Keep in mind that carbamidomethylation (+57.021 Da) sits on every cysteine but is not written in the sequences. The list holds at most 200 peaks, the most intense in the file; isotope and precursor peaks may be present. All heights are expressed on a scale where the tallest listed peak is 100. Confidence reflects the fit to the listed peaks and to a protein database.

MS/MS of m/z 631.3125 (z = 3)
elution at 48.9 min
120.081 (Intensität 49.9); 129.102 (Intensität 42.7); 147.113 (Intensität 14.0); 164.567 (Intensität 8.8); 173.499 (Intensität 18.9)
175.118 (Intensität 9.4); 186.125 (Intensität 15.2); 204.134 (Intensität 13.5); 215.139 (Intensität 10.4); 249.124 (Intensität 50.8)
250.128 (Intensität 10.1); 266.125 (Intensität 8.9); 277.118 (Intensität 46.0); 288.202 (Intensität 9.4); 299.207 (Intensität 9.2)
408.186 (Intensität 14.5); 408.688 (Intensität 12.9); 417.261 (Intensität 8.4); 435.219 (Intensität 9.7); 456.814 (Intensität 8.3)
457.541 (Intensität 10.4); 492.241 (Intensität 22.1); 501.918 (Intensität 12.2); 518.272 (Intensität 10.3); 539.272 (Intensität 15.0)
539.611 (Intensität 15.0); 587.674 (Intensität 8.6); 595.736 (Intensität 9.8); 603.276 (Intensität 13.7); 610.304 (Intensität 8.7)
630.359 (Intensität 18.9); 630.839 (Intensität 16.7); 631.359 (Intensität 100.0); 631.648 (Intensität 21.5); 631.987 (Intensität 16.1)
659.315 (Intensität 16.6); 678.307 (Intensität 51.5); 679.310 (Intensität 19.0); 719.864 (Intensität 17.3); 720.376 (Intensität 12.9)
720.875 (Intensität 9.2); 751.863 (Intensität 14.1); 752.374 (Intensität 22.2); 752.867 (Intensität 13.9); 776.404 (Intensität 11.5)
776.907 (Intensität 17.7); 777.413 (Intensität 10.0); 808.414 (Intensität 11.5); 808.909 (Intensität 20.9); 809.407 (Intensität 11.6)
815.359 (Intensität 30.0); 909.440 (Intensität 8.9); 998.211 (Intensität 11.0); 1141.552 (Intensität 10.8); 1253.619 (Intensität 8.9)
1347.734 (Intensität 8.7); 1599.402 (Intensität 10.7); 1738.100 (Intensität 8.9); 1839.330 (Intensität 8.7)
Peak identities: y1 +K 147.113, y2 +G 204.134, y5 +GSS 435.219, y6 +G 492.241, y8 +GE 678.307, y9 +H 815.359, y9^2 408.186, y13^2 659.315, y15^2 +GK 751.863, y16^2 +L 808.414, y16^3 539.272, b2 +FE 277.118, y1-H2O 129.102, y2-H2O 186.125, y7-H2O 603.276, y15-CH4SO^2 719.864, b11-H2O 1253.619, a2 249.124, internal LGK 299.207, immonium F 120.081, a2+i 250.128, y9^2+i 408.688, y16^3+i 539.611, y8+i 679.310, y16^2+i 808.909, y16^2+2i 809.407
Plausible peptides:
  FELGKLM(ox)ELHGEGGSSGK [very high, 99%]
PTMs: oxidation on M7; Elemental formula: C81H130N22O28S; Calculated monoisotopic mass: 1890.9146 Da; Precursor mass error: +0.6 ppm; Matched intensity: 54%; Backbone bonds with an ion: 9 of 17; Observed mass: 1890.916 Da; Order not fixed by the main ion series: F1-E2, G4-K5, L6-L9, G11-E12, G14-S16

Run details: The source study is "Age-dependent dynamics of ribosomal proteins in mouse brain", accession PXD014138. Sample from Mus musculus. Conditions of this sample: strain: CD-1 IGS. Enzymatic digestion was performed using trypsin. Instrument for these spectra: Orbitrap Fusion.